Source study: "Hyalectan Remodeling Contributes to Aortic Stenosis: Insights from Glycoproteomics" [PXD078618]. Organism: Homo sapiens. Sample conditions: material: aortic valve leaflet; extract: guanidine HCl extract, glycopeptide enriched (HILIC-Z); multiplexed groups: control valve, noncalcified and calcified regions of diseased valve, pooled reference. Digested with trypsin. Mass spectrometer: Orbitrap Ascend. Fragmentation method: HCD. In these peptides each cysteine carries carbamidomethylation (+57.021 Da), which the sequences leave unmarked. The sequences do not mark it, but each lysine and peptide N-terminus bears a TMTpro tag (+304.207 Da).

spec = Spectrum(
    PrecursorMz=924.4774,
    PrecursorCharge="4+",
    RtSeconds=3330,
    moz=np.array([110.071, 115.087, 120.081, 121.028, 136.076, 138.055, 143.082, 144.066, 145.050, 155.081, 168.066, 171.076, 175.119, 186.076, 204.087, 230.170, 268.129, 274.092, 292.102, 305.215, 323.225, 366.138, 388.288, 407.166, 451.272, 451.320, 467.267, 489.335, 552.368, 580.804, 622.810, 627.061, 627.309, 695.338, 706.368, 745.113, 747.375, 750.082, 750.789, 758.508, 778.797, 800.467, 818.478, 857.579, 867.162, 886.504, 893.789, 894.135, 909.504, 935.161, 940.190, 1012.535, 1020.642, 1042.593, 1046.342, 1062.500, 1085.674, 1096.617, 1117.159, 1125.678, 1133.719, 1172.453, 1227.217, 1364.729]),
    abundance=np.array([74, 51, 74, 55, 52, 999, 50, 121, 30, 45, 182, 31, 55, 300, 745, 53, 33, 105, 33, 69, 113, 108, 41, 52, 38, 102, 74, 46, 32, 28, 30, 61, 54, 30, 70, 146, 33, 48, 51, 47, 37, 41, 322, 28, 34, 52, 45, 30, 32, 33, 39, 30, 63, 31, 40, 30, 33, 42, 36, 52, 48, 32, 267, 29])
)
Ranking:
1. LLQVVYLHSNNITK, glycosylated (about 1445 Da of glycan, composition uncertain), 0.90
Peaks accounted for: 110.07 imm. H; 136.08 imm. Y; 138.06 oxonium HexNAc fragment; 144.07 oxonium HexNAc fragment; 168.07 oxonium HexNAc-2H2O; 186.08 oxonium HexNAc-H2O; 204.09 oxonium HexNAc; 305.22 whole tag; 366.14 oxonium HexHexNAc; 451.32 y1; 552.37 y2; 750.79 Y0(3+); 758.51 b4; 818.48 Y1(3+); 857.58 b5; 867.16 Y1+Fuc(3+); 940.19 Y3(3+); 1020.64 b6; 1125.68 Y0(2+); 1133.72 b7; 1227.22 Y1(2+)